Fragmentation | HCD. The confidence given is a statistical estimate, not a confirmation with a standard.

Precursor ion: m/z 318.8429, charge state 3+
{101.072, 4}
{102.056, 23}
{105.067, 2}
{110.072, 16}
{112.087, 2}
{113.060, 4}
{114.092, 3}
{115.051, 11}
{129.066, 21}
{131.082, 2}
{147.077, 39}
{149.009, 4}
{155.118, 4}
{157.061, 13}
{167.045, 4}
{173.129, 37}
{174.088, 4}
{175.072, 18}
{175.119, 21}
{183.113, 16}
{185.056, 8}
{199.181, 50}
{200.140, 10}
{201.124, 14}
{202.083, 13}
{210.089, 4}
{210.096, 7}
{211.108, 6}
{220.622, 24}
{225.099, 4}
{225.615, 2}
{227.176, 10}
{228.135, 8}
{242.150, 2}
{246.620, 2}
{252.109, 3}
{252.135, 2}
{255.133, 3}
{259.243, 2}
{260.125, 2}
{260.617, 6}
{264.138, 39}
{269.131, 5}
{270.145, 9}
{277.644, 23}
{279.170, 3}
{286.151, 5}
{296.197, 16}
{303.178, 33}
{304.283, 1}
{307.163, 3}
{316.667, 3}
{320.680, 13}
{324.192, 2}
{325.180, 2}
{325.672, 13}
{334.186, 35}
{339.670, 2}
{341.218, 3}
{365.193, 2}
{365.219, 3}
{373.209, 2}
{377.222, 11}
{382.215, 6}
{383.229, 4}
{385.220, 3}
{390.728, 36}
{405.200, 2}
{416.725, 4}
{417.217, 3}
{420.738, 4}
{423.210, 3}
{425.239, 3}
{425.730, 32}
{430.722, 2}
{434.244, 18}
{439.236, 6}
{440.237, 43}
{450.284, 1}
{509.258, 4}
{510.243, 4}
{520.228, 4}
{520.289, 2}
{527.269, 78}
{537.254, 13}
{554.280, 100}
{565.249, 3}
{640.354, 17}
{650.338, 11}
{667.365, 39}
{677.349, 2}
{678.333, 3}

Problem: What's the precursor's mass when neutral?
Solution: Taking the proton mass 1.00728 off the m/z and then multiplying by 3 gives 953.507 Da.

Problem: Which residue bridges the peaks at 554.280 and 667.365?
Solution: The gap is 113.085, which matches leucine or isoleucine (L/I), residue mass 113.084.

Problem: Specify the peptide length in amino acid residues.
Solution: 8 residues long.

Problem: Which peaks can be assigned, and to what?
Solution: 175.119 = y1 | 303.178 = y2 | 440.237 = y3 | 220.622 = y3++ | 554.280 = y4 | 277.644 = y4++ | 667.365 = y5 | 334.186 = y5++ | 390.728 = y6++ | 434.244 = y7++ | 175.072 = b2 | 286.151 = y2-NH3 | 423.210 = y3-NH3 | 537.254 = y4-NH3 | 269.131 = y4-NH3++ | 650.338 = y5-NH3 | 325.672 = y5-NH3++ | 382.215 = y6-NH3++ | 425.239 = y7-H2O++ | 425.730 = y7-NH3++ | 157.061 = b2-H2O | 270.145 = b3-H2O | 383.229 = b4-H2O | 147.077 = a2 | 173.129 = internal SL-CO | 183.113 = internal SL-H2O | 199.181 = internal LI-CO | 200.140 = internal IN-CO | 201.124 = internal SL | 227.176 = internal LI | 228.135 = internal IN | 252.109 = internal NH | 341.218 = internal LIN | 365.193 = internal INH | 101.072 = immonium Q | 110.072 = immonium H | 112.087 = immonium R-NH3

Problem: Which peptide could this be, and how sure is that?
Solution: SSLINHQR [99%]